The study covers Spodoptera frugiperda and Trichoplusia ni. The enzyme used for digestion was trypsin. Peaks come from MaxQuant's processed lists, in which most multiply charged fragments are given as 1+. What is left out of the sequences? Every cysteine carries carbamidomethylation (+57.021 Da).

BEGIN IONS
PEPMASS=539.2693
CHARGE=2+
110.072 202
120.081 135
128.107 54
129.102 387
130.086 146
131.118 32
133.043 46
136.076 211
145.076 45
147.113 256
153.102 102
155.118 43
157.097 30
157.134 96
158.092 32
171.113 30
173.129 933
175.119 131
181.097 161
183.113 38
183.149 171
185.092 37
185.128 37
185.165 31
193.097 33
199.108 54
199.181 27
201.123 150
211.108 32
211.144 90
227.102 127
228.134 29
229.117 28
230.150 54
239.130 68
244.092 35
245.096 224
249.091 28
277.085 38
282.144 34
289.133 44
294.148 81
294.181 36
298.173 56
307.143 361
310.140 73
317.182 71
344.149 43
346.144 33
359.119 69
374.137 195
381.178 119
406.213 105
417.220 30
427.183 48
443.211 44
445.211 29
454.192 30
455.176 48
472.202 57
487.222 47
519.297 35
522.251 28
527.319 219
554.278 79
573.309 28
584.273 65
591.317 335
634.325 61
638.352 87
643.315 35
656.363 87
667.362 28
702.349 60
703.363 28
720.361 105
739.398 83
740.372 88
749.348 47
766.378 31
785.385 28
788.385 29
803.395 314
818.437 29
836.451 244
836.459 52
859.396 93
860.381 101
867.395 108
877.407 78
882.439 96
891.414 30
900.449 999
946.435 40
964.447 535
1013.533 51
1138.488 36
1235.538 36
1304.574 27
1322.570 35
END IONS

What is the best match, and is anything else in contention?
LPM[Oxidation]EPLSM[Oxidation]K
Confidence: very high

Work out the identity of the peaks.
y1-H2O+ = 129.102 | y1-NH3+ = 130.086 | y1+ = 147.113 | a2+ = 183.149 | b2+ = 211.144 | y2-CH4SO+ = 230.150 | y2+ = 294.148 | b3-CH4SO+ = 294.181 | internal-PLS = 298.173 | y3-CH4SO+ = 317.182 | internal-PM[Oxidation]E = 374.137 | y3+ = 381.178 | internal-PLSM[Oxidation] = 445.211 | b4+ = 487.222 | y5-CH4SO+ = 527.319 | y5-H2O+ = 573.309 | b5+ = 584.273 | y5+ = 591.317 | y6-CH4SO+ = 656.363 | y6-H2O+ = 702.349 | y6+ = 720.361 | b7-H2O+ = 766.378 | y7-CH4SO+ = 803.395 | y7+ = 867.395 | y8-CH4SO+ = 900.449 | y8-H2O+ = 946.435 | y8+ = 964.447

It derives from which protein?
Pre-mRNA-splicing factor SPF27 (SFRICE_009170, A0A2H1WFY7, Spodoptera frugiperda), residues 71 to 79; the same sequence is also encoded elsewhere (other genes: 2).

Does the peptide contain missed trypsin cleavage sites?
None present.